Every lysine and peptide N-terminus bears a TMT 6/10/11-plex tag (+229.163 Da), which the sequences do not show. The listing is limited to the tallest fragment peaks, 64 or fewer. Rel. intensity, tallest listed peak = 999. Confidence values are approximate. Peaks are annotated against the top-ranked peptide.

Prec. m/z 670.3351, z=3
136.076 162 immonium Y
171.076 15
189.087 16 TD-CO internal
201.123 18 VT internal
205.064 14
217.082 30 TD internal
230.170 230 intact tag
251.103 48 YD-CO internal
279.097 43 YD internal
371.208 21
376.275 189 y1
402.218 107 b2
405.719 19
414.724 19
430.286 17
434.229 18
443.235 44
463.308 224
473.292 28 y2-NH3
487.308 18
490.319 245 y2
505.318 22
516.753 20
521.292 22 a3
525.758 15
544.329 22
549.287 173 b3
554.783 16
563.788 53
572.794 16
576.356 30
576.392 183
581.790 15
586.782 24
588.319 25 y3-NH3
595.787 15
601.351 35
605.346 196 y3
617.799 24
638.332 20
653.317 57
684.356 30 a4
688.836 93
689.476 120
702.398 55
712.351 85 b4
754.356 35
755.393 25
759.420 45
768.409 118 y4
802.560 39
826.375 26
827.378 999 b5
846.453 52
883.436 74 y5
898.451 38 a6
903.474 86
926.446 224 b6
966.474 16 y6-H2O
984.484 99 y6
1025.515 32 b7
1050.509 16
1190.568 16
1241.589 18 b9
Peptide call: GDFYDVVTDYDNK (99%)
Modified residues: only the fixed ones; Molecular formula: C85[13C]8H135N17[15N]2O30; Monoisotopic mass: 2007.9831 Da; Error: +0.2 ppm; Explained intensity: 67%; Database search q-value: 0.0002; Protein: Inositol-1-monophosphatase (IMP, Q9VUW4); Residues: 42-54; Protein's organism: Drosophila melanogaster; Residues whose order the peaks leave open: G1-D2

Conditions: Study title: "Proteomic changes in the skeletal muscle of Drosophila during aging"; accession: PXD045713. The specimen is from Drosophila melanogaster. Recorded for this sample: run type: fraction series; strain: w1118; material: thorax (skeletal muscle), male; mixed conditions: age 1 week and 8 weeks; fraction: 8. The proteins underwent trypsin digestion. Fragment spectra were generated by HCD and measured on Orbitrap Fusion.